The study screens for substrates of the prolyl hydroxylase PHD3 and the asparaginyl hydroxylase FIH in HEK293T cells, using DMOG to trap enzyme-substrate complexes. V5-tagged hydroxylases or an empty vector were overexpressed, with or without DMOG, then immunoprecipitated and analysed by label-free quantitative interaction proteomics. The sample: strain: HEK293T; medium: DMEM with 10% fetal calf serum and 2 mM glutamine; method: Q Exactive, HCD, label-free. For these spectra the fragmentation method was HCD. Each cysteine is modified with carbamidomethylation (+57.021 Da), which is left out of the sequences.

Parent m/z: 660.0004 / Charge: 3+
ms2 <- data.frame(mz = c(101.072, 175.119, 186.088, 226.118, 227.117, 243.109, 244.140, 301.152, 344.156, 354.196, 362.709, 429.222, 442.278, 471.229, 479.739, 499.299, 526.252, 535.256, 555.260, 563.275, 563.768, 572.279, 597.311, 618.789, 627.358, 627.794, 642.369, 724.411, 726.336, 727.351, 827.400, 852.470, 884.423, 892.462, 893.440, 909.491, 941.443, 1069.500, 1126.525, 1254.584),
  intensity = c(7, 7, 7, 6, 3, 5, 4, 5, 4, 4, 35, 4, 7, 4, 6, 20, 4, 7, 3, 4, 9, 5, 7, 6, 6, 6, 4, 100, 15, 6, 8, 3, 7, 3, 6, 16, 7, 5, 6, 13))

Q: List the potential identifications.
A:
#1 SRQGPAETGGQGQPQGPGLR, very high, 99%

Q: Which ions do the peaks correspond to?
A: y1 175.12, y4 442.28, y5 499.30, y6 627.36, y7 724.41, y7^2 362.71, y8 852.47, y9 909.49, b2 244.14, b4 429.22, b6 597.31, b8 827.40, b9 884.42, b10 941.44, b10^2 471.23, b11 1069.50, b11^2 535.26, b12 1126.53, b12^2 563.77, b13 1254.58, b13^2 627.79, y7-NH3^2 354.20, y9-NH3 892.46, b2-NH3 227.12, b11-H2O^2 526.25, b13-H2O^2 618.79, b19-H2O^2 893.44, internal QG 186.09, internal QP 226.12, internal GGQ 243.11, internal TGGQ 344.16, imm Q 101.07

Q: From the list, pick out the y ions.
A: y1, y4, y5, y6, y7, y8 and y9.

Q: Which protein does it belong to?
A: Protein SCO2 homolog, mitochondrial (SCO2, O43819), residues 39 to 58.

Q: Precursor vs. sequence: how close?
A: From the calculated m/z, 659.9998, an error of +0.9 ppm follows.

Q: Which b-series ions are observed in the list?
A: b2, b4, b6, b8, b9, b10, b11, b12 and b13.